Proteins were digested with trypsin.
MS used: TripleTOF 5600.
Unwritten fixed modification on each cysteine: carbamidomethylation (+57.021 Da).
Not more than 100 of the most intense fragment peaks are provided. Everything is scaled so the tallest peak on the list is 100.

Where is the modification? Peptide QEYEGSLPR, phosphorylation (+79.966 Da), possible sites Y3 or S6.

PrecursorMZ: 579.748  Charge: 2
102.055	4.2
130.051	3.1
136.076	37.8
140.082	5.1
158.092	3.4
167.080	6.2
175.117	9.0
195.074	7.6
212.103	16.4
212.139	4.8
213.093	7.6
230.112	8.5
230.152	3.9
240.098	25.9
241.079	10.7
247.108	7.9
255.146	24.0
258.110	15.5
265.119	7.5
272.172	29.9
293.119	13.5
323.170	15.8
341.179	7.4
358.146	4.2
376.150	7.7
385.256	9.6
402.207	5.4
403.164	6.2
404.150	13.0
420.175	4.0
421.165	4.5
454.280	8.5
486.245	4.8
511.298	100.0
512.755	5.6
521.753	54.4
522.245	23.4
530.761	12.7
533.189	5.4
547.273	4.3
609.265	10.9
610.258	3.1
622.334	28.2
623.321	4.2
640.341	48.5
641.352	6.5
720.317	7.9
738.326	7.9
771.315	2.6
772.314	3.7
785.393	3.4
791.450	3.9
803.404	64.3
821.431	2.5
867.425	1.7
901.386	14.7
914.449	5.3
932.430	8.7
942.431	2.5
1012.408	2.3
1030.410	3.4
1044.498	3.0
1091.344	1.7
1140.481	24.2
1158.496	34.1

The site turns out to be S6: QEYEGS(+79.97)LPR. The assignment to S6 agrees with b3 at 421.165, y5 at 609.265 and y6 at 738.326, while the assignment to Y3 does not.

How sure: probable, 90%
Annotation: 102.055: imm E | 136.076: imm Y | 158.092: y1-NH3 | 175.117: y1 | 230.112: a2 | 240.098: b2-H2O | 241.079: b2-NH3 | 255.146: y2-NH3 | 258.110: b2 | 272.172: y2 | 385.256: y3 | 402.207: y7-H3PO4^2+ | 403.164: b3-H2O | 404.150: b3-NH3 | 421.165: b3 | 454.280: y4-H3PO4 | 511.298: y5-H3PO4 | 530.761: precursor-H3PO4^2+ | 533.189: b4-NH3 | 609.265: y5 | 640.341: y6-H3PO4 | 720.317: y6-H2O | 738.326: y6 | 803.404: y7-H3PO4 | 901.386: y7 | 932.430: y8-H3PO4 | 1012.408: y8-H2O | 1030.410: y8